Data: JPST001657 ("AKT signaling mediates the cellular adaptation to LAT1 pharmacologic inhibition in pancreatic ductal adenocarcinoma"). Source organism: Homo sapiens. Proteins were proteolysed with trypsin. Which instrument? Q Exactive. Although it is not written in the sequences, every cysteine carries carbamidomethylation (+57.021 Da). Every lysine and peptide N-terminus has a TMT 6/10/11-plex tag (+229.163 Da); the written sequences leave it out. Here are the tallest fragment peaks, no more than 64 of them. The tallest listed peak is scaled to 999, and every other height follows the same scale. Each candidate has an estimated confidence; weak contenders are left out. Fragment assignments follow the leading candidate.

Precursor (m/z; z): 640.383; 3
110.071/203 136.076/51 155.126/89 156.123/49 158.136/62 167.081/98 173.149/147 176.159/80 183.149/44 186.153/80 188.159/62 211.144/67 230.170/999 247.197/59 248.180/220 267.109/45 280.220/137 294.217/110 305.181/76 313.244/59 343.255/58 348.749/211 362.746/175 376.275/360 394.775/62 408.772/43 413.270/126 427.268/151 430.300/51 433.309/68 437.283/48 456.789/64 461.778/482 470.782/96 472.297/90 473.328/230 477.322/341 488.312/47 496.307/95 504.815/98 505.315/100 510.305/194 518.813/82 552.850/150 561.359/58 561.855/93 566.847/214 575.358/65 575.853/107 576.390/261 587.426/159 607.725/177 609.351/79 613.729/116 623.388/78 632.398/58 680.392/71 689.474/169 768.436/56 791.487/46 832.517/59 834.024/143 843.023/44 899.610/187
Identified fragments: 110.071 imm. H, 230.170 tag ion, 294.217 b1²⁺, 362.746 b2²⁺, 376.275 y1, 427.268 b3²⁺, 461.778 b4-H3PO4²⁺, 477.322 y2, 510.305 b5-H3PO4²⁺, 566.847 b6-H3PO4²⁺, 576.390 y3, 587.426 b1, 607.725 precursor-H3PO4³⁺, 623.388 b7-H3PO4²⁺, 689.474 y4, 899.610 y6
Shortlist: {"KHES[Phospho]PLLVTK": "99%"}
Theoretical neutral mass: 1918.1261 Da
Intensity explained: 51%
Bond coverage: 8 of 9
Source protein: Run domain Beclin-1-interacting and cysteine-rich domain-containing protein (RUBCN, Q92622)
Position in protein: 194-203
Protein's organism: Homo sapiens
Measured neutral mass: 1918.127 Da